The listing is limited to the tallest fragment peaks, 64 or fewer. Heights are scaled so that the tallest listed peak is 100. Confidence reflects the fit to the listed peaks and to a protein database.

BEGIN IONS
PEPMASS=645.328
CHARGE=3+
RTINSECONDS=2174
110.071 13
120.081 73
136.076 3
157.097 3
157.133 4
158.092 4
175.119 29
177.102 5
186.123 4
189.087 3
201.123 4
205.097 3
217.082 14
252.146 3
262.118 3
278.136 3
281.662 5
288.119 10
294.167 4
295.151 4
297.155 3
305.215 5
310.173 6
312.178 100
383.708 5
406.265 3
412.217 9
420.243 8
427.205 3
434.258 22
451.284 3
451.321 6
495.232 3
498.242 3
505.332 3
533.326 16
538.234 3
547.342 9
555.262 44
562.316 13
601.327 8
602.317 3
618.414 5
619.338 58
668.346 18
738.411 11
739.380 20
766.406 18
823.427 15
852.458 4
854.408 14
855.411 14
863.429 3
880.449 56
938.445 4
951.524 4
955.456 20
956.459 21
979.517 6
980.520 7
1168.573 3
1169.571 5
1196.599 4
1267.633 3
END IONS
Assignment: [TMTpro]-EQGFGGVTDAIGADHR 99%
Monoisotopic mass: 1932.9614 Da | Bond coverage: 15 of 15 | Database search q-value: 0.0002 | From protein: Dihydroorotate dehydrogenase (quinone), mitochondrial (DHODH, Q02127) | Measured neutral mass: 1932.962 Da | Order taken from the database: none
Fragment matches: Imm-H 110.071, Imm-F 120.081, int GV 157.097, y(1)-NH3 158.092, y(1) 175.119, int GF-CO 177.102, int TD-CO 189.087, int VT 201.123, int GF 205.097, int TD 217.082, int GFG 262.118, y(5)++ 278.136, int TDA 288.119, y(2)-H2O 294.167, y(2)-NH3 295.151, whole tag 305.215, y(2) 312.178, a(1) 406.265, y(3) 427.205, b(1) 434.258, y(4) 498.242, y(5)-NH3 538.234, y(5) 555.262, b(2) 562.316, b(3)-H2O 601.327, b(3)-NH3 602.317, b(3) 619.338, y(6) 668.346, a(4) 738.411, y(7) 739.380, b(4) 766.406, b(5) 823.427, a(6) 852.458, y(8) 854.408, y(8) M+1 855.411, b(6)-NH3 863.429, b(6) 880.449, a(7) 951.524, y(9) 955.456, y(9) M+1 956.459, b(7) 979.517, b(7) M+1 980.520, y(12) 1168.573

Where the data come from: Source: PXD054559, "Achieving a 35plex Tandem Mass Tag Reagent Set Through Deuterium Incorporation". The origin of the sample is Homo sapiens. Recorded for this sample: material: cells. The protease here was trypsin. The data were collected using HCD fragmentation.